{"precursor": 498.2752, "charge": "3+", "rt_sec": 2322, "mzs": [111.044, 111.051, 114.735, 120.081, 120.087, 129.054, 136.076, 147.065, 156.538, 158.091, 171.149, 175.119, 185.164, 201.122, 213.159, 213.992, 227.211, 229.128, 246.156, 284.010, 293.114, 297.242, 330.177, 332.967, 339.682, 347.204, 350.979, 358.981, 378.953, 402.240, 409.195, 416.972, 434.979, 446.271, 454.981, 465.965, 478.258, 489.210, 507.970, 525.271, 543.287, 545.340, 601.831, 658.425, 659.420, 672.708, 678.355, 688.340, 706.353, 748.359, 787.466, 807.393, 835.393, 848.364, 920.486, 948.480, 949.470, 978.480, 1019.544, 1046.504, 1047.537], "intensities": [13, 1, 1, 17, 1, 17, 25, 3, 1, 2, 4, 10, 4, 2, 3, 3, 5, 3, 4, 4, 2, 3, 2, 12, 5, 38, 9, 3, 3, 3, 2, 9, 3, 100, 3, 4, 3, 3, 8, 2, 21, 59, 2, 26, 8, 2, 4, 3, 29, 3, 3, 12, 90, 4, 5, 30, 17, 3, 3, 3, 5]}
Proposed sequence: ERVSAYELVVTAR
Posterior probability: 0.99
PTMs: none
Molecular formula: C65H109N19O21
Monoisotopic mass: 1491.8045 Da
Bond coverage: 8 of 12
Order taken from the database: E1-A5
Annotation:
mz,ion
175.119,y1
246.156,y2
347.204,y3
446.271,y4
545.340,y5
658.425,y6
787.466,y7
543.287,b5
706.353,b6
835.393,b7
948.480,b8
1047.537,b9
158.091,y1-NH3
229.128,y2-NH3
330.177,y3-NH3
688.340,b6-H2O
409.195,b7-H2O++
678.355,a6
807.393,a7
920.486,a8
185.164,internal LV-CO
201.122,internal VT
213.159,internal LV
293.114,internal YE
136.076,Imm-Y

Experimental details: The specimen is from Homo sapiens. The proteins had been digested by trypsin. Fragment ions were generated by HCD.